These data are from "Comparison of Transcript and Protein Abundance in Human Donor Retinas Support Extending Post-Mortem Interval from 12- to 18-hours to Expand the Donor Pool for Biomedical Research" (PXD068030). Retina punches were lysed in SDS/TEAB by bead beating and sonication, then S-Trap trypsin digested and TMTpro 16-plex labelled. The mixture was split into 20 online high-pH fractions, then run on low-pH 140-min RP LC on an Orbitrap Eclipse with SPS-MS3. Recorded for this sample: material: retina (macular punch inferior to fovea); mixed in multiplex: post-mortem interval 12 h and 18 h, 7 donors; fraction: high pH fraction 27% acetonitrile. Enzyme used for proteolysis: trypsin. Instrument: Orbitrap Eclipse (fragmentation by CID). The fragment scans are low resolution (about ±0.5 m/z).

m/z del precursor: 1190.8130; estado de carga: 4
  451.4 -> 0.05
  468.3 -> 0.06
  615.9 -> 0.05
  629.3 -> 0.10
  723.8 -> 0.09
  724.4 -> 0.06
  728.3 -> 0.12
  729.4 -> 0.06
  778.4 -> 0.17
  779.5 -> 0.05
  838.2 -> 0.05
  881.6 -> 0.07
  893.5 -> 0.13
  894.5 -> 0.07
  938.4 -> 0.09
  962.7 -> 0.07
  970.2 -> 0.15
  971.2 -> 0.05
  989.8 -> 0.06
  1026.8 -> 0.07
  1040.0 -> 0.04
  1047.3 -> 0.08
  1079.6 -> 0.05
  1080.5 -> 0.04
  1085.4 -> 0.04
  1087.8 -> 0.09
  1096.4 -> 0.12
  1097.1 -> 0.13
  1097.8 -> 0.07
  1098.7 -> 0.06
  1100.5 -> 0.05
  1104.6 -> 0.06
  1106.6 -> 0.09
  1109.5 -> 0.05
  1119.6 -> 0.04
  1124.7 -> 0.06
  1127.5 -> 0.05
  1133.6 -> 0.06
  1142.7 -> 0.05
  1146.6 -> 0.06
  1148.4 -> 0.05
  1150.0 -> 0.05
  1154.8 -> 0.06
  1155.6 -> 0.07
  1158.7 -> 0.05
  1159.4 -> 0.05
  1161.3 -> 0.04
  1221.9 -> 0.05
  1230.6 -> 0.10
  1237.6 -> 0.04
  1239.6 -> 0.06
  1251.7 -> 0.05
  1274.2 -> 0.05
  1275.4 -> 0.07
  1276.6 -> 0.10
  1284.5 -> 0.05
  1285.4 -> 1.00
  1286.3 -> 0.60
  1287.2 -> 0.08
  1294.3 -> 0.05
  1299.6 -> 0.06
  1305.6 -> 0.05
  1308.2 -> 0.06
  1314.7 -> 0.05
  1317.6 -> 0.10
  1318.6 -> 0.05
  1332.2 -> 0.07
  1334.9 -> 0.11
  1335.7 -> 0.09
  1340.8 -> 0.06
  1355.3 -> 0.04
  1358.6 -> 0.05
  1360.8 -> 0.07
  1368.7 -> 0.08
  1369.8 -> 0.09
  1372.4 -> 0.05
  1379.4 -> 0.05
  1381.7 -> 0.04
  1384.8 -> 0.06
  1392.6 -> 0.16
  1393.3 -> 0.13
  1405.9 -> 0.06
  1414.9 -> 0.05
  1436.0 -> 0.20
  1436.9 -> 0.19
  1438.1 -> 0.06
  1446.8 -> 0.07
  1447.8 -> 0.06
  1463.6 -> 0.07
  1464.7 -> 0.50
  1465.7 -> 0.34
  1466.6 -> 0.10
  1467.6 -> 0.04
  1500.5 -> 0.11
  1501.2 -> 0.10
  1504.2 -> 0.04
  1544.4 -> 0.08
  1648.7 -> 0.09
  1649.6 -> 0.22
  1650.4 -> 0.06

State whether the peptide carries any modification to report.
Yes, the peptide is modified: a TMTpro tag on the N-terminus, carbamidomethylation on C20, carbamidomethylation on C29 and a TMTpro tag on K35.

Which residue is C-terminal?
Lysine (K).

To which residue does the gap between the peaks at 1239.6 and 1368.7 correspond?
The distance between the peaks is 129.1, which fits the residue mass of glutamate (E), 129.0.

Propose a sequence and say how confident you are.
(+304.21)-YPEEDYESFPLSESDVPLFC(+57.02)LPMGATIEC(+57.02)WDPETK(+304.21), probability 0.99

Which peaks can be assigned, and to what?
451.4 is y_1; 468.3 is b_1; 778.4 is y_4; 779.5 is y_4 M+1; 893.5 is y_5; 894.5 is y_5 M+1; 938.4 is b_5; 970.2 is y_14^2+; 1079.6 is y_6; 1080.5 is y_6 M+1; 1106.6 is y_16^2+; 1230.6 is b_7; 1239.6 is y_7; 1276.6 is y_19-17^2+ or y_19-18^2+; 1285.4 is y_19^2+; 1317.6 is b_8; 1318.6 is b_8 M+1; 1334.9 is y_20^2+; 1368.7 is y_8; 1392.6 is y_21^2+; 1436.0 is y_22^2+; 1464.7 is b_9; 1465.7 is b_9 M+1; 1500.5 is y_23^2+; 1648.7 is y_26^2+

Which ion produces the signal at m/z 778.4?
It is y_4 at m/z 778.4: the last 4 residues (PETK), charge 1+.

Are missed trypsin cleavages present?
There are none.